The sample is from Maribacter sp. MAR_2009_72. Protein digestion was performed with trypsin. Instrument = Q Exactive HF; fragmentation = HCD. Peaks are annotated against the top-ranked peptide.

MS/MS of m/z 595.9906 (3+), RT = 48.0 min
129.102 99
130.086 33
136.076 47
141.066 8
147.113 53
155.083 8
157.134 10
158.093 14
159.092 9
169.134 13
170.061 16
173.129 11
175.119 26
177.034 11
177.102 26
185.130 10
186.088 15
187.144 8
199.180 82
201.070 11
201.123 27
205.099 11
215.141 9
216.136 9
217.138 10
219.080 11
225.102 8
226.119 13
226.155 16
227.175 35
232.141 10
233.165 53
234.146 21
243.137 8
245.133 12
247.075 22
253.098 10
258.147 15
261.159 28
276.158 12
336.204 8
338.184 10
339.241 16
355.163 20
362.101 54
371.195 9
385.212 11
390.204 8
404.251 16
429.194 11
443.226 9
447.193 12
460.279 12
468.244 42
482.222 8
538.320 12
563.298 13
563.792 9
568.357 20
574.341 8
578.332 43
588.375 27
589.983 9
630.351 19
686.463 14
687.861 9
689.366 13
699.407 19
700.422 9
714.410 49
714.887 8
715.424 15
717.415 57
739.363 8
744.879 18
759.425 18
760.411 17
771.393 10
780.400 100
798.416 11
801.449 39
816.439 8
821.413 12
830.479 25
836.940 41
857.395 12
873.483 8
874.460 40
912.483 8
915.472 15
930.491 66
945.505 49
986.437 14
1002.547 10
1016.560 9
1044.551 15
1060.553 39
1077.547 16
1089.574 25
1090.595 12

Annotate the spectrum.
147.113: y_1 +K, 276.158: y_2 +E, 460.279: y_4 +AL, 759.425: y_7 +GIE, 874.460: y_8 +N(+0.98), 1002.547: y_9 +K, 1089.574: y_10 +S, 630.351: y_12²⁺ +GI, 687.861: y_13²⁺ +D, 744.879: y_14²⁺ +N, 780.400: y_15²⁺ +A, 836.940: y_16²⁺ +L, 227.175: b_2 +IL, 129.102: y_1-H2O, 130.086: y_1-NH3, 258.147: y_2-H2O, 771.393: y_15-H2O²⁺, 199.180: a_2, 589.983: p-H2O³⁺, 371.195: internal-GIEA

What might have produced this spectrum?
ILANDGISKN(+0.98)GIEALEK (prob. 95%)

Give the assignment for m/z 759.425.
The annotation at m/z 759.425 is y_7, which stands for the last 7 residues (GIEALEK), charge 1+.

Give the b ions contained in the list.
b2.

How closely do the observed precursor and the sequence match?
The calculated m/z equals 595.9913; accordingly, the error equals -1.1 ppm.

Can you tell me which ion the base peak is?
The signal at m/z 780.400 corresponds to y_15²⁺, namely the last 15 residues (ANDGISKNGIEALEK), charge 2+.